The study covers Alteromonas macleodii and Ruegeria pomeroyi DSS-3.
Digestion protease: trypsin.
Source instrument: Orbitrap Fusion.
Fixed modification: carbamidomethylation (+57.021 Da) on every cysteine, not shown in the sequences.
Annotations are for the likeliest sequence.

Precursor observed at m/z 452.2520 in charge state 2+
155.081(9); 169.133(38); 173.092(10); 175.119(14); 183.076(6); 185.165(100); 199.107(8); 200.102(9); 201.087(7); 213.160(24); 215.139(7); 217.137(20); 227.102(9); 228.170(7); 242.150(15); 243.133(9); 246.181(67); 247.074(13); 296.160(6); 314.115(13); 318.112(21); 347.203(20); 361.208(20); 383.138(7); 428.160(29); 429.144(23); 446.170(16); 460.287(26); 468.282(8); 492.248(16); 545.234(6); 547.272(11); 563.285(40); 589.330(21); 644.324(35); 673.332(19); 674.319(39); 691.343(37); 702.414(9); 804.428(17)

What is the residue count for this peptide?
A total of 8 residues.

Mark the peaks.
246.181 y2 +VK
361.208 y3 +D
492.248 y4 +M
563.285 y5 +A
691.343 y6 +Q
804.428 y7 +L
213.160 b2 +VL
228.170 y2-H2O
673.332 y6-H2O
674.319 y6-NH3
185.165 a2
200.102 internal QA
242.150 internal LQ
247.074 internal MD
318.112 internal AMD
446.170 internal QAMD

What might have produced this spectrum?
#1 VLQAMDVK: 0.99

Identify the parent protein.
Phenylalanine--tRNA ligase beta subunit (pheT, Q5LMS3, Ruegeria pomeroyi), residues 668 to 675.

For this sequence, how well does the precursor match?
Taking 452.2520 as the calculated m/z, the error equals -0.1 ppm.

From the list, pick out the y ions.
y2, y3, y4, y5, y6 and y7.